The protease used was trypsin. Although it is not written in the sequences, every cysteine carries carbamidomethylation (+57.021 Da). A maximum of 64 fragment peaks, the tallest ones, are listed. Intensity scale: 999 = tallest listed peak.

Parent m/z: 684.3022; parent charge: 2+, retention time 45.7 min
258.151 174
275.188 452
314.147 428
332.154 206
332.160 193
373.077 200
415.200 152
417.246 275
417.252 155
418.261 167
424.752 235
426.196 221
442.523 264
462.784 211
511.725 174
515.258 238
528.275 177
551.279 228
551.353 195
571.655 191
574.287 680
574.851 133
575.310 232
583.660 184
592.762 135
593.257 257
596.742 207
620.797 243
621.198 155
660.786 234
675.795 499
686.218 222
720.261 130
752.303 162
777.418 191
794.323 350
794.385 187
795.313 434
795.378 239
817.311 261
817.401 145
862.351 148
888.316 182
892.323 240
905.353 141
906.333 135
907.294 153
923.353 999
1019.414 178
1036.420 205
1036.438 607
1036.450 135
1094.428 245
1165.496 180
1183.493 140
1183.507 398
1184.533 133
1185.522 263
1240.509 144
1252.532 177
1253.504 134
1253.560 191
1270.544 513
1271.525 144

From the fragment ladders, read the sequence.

Precursor record: m/z 684.3022 | charge 2+ | neutral mass 1366.590 Da.

y ladder, starting at 19.018 for water plus a proton, read from the C-terminus:
y ion 551.279: +532.261 = a gap of unknown composition
y ion 794.323: +243.044 = Y(+79.97)
y ion 923.353: +129.030 = E
y ion 1036.438: +113.085 = L/I
y ion 1183.507: +147.069 = F
y ion 1270.544: +87.037 = S
How far from the last y ion to MH+? 97.05 = P

The b-ion series, read from the N-terminus, with a start of 1.007 (one proton):
b ion 332.160: +331.153 = a gap of unknown composition
b ion 574.287: +242.127 = possibly E + L/I, or K + N (order not shown)
b ion 817.311: +243.024 = Y(+79.97)
(MH+ - H2O) less the final b ion: 532.28 = a gap of unknown composition

Result: PSFLEY[+79.9663][532.261], incomplete where a mass is shown. L stands for leucine or isoleucine, which have the same mass.

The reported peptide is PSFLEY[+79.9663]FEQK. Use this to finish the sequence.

FEQK weighs 532.265, for the gap of 532.261.
Its calculated mass is 1366.585 Da, and the precursor gives 1366.590.

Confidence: high, 99%
Peaks accounted for:
y6 923.353
b5 574.287
y7 1036.438
y9 1270.544
p-17^2 675.795
b3-18 314.147
y8 1183.507
y5 794.323
b6 817.311
y4 551.279
b3 332.160
y8-18 1165.496
y7-17 1019.414
y9-18 1252.532
y6-18 905.353
y6-17 906.333
y9-17 1253.504